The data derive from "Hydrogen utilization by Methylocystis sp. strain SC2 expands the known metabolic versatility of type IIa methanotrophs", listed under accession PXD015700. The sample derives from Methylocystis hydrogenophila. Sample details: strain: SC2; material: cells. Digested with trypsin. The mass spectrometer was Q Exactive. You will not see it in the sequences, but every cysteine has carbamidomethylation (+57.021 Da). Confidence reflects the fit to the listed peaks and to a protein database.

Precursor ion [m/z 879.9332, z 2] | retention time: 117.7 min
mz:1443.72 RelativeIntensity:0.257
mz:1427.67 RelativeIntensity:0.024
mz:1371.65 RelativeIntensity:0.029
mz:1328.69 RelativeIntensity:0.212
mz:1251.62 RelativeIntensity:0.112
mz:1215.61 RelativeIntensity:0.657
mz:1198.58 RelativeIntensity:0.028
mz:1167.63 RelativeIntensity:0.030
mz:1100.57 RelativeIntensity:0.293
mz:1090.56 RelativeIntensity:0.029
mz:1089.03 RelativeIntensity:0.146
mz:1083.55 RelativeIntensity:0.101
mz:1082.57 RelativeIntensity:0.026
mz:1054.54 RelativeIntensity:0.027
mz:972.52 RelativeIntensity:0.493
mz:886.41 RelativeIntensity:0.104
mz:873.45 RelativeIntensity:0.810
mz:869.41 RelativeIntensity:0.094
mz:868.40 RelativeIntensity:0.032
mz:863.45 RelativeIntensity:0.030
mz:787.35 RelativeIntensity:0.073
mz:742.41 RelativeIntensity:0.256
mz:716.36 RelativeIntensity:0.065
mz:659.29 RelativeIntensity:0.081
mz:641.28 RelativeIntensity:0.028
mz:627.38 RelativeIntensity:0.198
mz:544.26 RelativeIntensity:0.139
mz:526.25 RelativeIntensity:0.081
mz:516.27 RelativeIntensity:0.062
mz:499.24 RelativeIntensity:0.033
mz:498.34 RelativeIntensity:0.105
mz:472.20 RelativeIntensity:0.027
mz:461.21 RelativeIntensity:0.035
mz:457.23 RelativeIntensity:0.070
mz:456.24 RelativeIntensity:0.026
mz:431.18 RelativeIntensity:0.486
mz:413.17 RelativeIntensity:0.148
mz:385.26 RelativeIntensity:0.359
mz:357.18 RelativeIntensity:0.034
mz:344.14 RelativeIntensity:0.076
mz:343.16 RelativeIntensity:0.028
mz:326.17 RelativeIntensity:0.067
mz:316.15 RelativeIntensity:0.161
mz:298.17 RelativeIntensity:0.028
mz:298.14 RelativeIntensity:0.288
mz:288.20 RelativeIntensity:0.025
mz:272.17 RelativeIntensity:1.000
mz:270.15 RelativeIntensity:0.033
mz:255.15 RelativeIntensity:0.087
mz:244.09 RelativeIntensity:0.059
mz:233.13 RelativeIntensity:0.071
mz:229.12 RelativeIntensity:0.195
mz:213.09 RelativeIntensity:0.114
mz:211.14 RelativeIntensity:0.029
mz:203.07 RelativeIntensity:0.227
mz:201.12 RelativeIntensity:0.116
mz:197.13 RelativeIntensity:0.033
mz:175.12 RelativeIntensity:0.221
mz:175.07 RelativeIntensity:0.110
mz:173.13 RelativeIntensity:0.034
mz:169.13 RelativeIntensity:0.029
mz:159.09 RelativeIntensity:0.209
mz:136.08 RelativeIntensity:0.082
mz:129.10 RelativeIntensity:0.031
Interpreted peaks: y1 +R at 175.12 | y2 +P at 272.17 | y3 +I at 385.26 | y4 +I at 498.34 | y5 +E at 627.38 | y6 +D at 742.41 | y7 +M at 873.45 | y8 +V at 972.52 | y9 +Q at 1100.57 | y10 +D at 1215.61 | y11 +L at 1328.69 | y12 +D at 1443.72 | b2 +DS at 203.07 | b3 +L at 316.15 | b4 +D at 431.18 | b5 +L at 544.26 | b6 +D at 659.29 | b7 +Q at 787.35 | b8 +V at 886.41 | y2-NH3 at 255.15 | y9-H2O at 1082.57 | y9-NH3 at 1083.55 | y10-NH3 at 1198.58 | b3-H2O at 298.14 | b4-H2O at 413.17 | b5-H2O at 526.25 | b6-H2O at 641.28 | b8-H2O at 868.40 | a2 at 175.07 | a5 at 516.27 | internal-SL-CO at 173.13 | internal-SL at 201.12 | internal-IP at 211.14 | internal-LD at 229.12 | internal-DQ at 244.09 | internal-DQV at 343.16 | internal-DLD at 344.14 | internal-LDQ at 357.18 | internal-LDQV at 456.24 | internal-LDLD at 457.23 | internal-DLDQ at 472.20
Best match: DSLDLDQVMDEIIPR
Confidence: 99%
Share of listed intensity explained: 85% | Backbone bonds with an ion: 13 of 14 | Measured neutral mass: 1757.852 Da | Order taken from the database: D1-S2